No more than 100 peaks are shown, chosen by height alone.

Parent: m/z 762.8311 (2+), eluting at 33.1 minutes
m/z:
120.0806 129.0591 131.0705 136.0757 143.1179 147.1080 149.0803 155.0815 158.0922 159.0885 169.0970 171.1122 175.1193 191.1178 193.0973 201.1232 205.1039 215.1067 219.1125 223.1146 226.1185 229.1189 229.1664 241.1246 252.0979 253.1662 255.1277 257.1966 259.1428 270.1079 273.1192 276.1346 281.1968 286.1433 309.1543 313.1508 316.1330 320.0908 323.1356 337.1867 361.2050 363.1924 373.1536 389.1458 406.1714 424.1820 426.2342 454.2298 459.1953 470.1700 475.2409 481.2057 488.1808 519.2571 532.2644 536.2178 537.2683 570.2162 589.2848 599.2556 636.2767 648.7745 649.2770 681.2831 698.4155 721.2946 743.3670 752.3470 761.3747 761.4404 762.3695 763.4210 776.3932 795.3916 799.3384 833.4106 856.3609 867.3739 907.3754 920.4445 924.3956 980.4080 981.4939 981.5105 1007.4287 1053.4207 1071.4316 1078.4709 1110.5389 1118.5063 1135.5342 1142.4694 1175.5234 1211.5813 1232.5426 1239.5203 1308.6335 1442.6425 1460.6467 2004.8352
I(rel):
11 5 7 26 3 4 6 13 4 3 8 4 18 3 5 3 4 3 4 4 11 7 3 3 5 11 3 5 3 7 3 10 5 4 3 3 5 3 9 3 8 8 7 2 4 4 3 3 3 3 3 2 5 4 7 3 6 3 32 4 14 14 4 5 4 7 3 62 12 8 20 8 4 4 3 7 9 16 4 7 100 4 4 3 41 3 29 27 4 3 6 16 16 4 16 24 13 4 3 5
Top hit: LDGPAM[Oxidation]GDYGGNWR (confidence 99%)
PTMs: oxidation on M6
Chemical formula: C65H93N19O22S
Share of listed intensity explained: 61%
Neutral mass: 1523.648 Da
Order taken from the database: L1-D2, N12-W13
Annotation: y8 (924.3956); y6 (752.3470); y9-CH4SO (1007.4287); y5 (589.2848); y9 (1071.4316); y10-CH4SO (1078.4709); immonium Y (136.0757); y11 (1239.5203); y1 (175.1193); y10 (1142.4694); y11-CH4SO (1175.5234); y12-CH4SO (1232.5426); y7 (867.3739); y12++ (648.7745); int(GP) (155.0815); int(GPA) (226.1185); int(PA) (169.0970); int(DGP) (270.1079); b2 (229.1189); int(GPAM[Oxidation]) (373.1536); y4 (532.2644); b6-CH4SO (537.2683); int(PAM[Oxidation]GD) (488.1808); int(PAM[Oxidation]) (316.1330); y1-NH3 (158.0922); b3 (286.1433); y12++ 13C (649.2770); y8-NH3 (907.3754); a2 (201.1232); y3 (475.2409); y9++ (536.2178); a5 (426.2342); int(M[Oxidation]GD) (320.0908); y9-H2O (1053.4207); b5 (454.2298)
Probably co-isolated: AFGLQSSGGSSEIQR (2+), giving b2 (219.1125); b3 (276.1346); y7 (776.3932); y8 (833.4106); y9 (920.4445); y11 (1135.5342)

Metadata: Protonema extracts; anti-GFP (GFP-Trap) immunoprecipitation of Citrine-tagged AARE; SDS-PAGE band excision or on-bead trypsin digestion, C18 StageTips; nanoLC-MS/MS on Orbitrap Q Exactive Plus; Mascot and MaxQuant label-free quantification. Experimental condition: organism: Physcomitrella patens. The protease here was trypsin.